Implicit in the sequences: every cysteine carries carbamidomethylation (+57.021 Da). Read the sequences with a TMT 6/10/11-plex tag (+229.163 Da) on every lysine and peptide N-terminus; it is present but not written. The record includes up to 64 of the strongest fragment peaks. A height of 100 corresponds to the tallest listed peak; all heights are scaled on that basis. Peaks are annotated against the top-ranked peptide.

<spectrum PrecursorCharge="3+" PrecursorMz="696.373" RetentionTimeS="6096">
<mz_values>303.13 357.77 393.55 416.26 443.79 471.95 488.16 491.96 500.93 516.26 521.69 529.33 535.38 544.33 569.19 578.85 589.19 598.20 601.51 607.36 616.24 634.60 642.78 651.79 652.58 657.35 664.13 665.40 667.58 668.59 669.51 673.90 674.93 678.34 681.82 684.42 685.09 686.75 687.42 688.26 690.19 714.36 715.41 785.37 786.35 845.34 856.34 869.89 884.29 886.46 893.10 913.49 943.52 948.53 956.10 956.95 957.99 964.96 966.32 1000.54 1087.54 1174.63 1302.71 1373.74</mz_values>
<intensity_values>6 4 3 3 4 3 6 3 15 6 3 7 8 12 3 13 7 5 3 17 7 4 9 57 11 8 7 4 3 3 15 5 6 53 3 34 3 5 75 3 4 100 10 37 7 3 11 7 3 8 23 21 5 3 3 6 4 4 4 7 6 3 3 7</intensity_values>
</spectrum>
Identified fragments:
y6 714.36
b13++ 687.42
y14++ or b12++ 651.79
b13-H2O++ 678.34
y7 785.37
b17++ 893.10
y9 913.49
b11-H2O++ 607.36
y10++ or b8++ 500.93
b10-H2O++ 578.85
y11++ or b9++ 544.33
y8 856.34
y6 iso1 715.41
b12-H2O++ or y14-H2O++ 642.78
b6 886.46
b4 657.35
b13 1373.74
b11++ 616.24
b3 529.33
b18++ 956.95
y2 303.13
y4 516.26
b7 943.52
y6++ 357.77
b2 416.26
b10 1174.63
First choice: SVLQQTGGSSGAAPTNVQR
Probability: 99%
Not ruled out: none
PTMs: only the fixed ones; Formula: C83[13C]4H148N27[15N]O31; Cleavages seen: 12 of 18; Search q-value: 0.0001; Precursor neutral mass: 2086.097 Da

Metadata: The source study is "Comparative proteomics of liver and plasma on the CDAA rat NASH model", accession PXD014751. Taxonomy: Rattus norvegicus. Experimental condition: strain: Han Wistar (RjHan:WI); time: 12 weeks on diet; diet: CDAA and CSAA animals mixed in one TMT plex. The proteins were cleaved with trypsin. MS2 spectra: CID, acquired on Orbitrap Fusion Lumos. Low-resolution MS/MS; allow 0.5 m/z on fragment masses.